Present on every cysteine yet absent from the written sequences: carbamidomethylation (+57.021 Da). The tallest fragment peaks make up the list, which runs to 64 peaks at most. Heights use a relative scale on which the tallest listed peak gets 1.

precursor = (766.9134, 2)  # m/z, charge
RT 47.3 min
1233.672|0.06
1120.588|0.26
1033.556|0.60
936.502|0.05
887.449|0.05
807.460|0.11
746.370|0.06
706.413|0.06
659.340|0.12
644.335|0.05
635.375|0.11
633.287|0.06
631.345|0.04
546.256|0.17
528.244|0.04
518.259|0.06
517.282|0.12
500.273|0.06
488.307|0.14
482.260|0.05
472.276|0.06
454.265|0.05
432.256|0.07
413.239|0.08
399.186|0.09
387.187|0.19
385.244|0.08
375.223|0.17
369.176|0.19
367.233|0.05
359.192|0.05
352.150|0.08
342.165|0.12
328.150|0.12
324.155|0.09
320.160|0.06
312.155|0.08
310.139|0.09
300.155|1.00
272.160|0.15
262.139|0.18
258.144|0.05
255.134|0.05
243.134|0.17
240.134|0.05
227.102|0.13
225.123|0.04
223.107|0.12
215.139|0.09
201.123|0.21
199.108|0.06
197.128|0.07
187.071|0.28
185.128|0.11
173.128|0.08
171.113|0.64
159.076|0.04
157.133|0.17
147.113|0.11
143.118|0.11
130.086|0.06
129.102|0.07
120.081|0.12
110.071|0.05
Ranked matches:
#1 LGELSPETAFILDK (99%)
Elemental formula: C70H113N15O23
Mass error: -0.7 ppm
Share of listed intensity explained: 78%
Source protein: inorganic diphosphatase (ppaC, B6ES08)
Location: 38-51
Protein's organism: Aliivibrio salmonicida
Observed mass: 1531.812 Da
Order not shown by the fragments: L1-G2
Peaks accounted for: F immonium 120.08, y1-H2O 129.10, y1-NH3 130.09, a2 143.12, y1 147.11, int(GE-CO) 159.08, b2 171.11, int(LS-CO) 173.13, int(GE) 187.07, int(PE-CO) 199.11, int(LS) 201.12, int(EL-CO) 215.14, int(EL-H2O) 225.12, int(PE) 227.10, int(EL) 243.13, y2 262.14, a3 272.16, b3 300.16, int(PET-H2O) 310.14, int(TAF) 320.16, int(PET) 328.15, y3 375.22, a4 385.24, int(GELS) 387.19, int(PETA) 399.19, b4 413.24, a5 472.28, b5-H2O 482.26, y4 488.31, b5 500.27, y9++ 517.28, int(PETAF) 546.26, y5 635.38, int(PETAFI) 659.34, y6 706.41, y7 807.46, y8 936.50, y9 1033.56, y10 1120.59, y11 1233.67

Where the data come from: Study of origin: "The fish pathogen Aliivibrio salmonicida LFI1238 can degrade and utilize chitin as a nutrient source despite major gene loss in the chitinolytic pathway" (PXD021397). Material from Aliivibrio salmonicida LFI1238 was analysed. Recorded for this sample: strain: LFI1238; medium: minimal medium with 1% beta-chitin as sole carbon source; time: mid-exponential phase. Protease for the digest: trypsin. Instrument = Q Exactive; fragmentation = HCD.